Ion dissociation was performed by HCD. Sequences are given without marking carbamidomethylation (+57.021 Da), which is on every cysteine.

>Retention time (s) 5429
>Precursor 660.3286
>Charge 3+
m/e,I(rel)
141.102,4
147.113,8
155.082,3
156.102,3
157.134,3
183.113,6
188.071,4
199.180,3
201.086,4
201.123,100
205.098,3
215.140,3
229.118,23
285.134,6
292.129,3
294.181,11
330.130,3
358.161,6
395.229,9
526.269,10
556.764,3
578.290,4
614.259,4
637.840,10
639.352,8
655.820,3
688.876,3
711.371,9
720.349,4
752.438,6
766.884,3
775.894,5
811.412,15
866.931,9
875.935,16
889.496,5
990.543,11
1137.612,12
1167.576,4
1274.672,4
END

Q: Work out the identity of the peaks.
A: 147.11 (y1) | 201.09 (int EA) | 201.12 (a2) | 229.12 (b2) | 285.13 (int FH) | 294.18 (y2) | 330.13 (int EAE) | 358.16 (b3) | 395.23 (y3) | 526.27 (y4) | 637.84 (y10 2+) | 639.35 (y5) | 711.37 (y11 2+) | 752.44 (y6) | 766.88 (y12-H2O 2+) | 775.89 (y12 2+) | 811.41 (y13 2+) | 866.93 (y14-H2O 2+) | 875.94 (y14 2+) | 889.50 (y7) | 990.54 (y8) | 1137.61 (y9) | 1274.67 (y10)

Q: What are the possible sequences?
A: DLEAEFHFTHLIMTFK
Conf.: very strong

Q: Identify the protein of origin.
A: Laminin subunit beta-1 (LAMB1, P07942), residues 126 to 141; it is shared, with other genes numbering 1.